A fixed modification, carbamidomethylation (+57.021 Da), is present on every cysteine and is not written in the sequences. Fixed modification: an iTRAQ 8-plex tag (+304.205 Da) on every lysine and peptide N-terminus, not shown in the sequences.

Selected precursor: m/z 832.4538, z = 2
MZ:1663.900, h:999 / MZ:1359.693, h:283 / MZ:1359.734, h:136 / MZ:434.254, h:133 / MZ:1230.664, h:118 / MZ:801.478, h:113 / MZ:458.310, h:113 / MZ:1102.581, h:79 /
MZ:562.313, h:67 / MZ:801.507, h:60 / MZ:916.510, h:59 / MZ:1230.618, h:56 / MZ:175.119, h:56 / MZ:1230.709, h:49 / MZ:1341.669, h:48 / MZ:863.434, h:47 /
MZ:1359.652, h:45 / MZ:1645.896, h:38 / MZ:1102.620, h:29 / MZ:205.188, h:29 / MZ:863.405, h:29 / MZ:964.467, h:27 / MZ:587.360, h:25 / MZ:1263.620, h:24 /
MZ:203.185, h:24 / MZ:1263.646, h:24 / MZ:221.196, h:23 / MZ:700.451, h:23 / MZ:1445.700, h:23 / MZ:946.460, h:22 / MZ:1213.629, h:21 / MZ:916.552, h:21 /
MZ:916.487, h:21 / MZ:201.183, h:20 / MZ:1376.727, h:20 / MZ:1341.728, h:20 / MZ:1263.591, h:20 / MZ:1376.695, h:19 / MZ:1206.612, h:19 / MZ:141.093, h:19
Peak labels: 175.119 [y1 +R], 458.310 [y4 +GLI], 587.360 [y5 +E], 801.478 [y7 +TI], 916.510 [y8 +D], 1102.581 [y9 +W], 1230.664 [y10 +Q], 434.254 [b1 +E], 562.313 [b2 +Q], 863.434 [b4 +WD], 964.467 [b5 +T], 1206.612 [b7 +IE], 1263.620 [b8 +G], 1376.695 [b9 +L], 1213.629 [y10-NH3], 946.460 [b5-H2O], 1359.693 [b9-NH3], 1663.900 [p]
ID: EQWDTIEGLIR (secure, 99%)
Elemental formula: C67[13C]7H118N19[15N]O23
Monoisotopic mass: 1662.8884 Da
Backbone bonds with an ion: 10 of 10
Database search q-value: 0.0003
Source protein: 2,4-dienoyl-CoA reductase 1 (NADK, A0ABI7YMC4)
Protein positions: 517-527
Measured neutral mass: 1662.893 Da

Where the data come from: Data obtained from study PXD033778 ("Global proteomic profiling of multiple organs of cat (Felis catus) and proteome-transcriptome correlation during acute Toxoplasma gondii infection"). The sample was taken from Felis catus. Experimental condition: time: 7 days post-infection. Digestion protease: trypsin. The peptides were measured on TripleTOF 5600.